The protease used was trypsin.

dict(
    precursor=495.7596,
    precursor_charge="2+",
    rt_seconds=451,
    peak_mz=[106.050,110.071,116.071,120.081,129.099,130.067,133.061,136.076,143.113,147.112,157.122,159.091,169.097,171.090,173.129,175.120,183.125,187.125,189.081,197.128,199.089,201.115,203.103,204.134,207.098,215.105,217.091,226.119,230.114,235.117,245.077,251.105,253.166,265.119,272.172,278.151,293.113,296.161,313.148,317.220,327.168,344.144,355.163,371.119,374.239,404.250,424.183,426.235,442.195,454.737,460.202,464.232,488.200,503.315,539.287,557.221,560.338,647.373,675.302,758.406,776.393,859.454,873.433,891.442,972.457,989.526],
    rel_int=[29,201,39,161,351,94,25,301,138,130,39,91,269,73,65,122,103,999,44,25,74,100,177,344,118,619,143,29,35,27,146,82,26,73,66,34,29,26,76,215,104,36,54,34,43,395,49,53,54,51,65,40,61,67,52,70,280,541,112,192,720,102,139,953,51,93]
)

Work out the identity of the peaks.
y1 +K 147.112; y2 +G 204.134; y3 +I 317.220; y4 +S 404.250; y5 +V 503.315; y6 +G 560.338; y7 +S 647.373; y9 +DE 891.442; b2 +VD 215.105; b3 +E 344.144; b5 +SG 488.200; y8-18 758.406; y9-18 873.433; a5 460.202

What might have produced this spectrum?
  VDESGVSIGK	0.99

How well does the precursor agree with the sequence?
Taking 495.7587 as the calculated m/z, the error equals +1.7 ppm.

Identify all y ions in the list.
y1, y2, y3, y4, y5, y6, y7 and y9.

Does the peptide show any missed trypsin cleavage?
It has none.

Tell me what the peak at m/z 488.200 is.
Ion b5 is the peak at m/z 488.200: the first 5 residues (VDESG), charge 1+.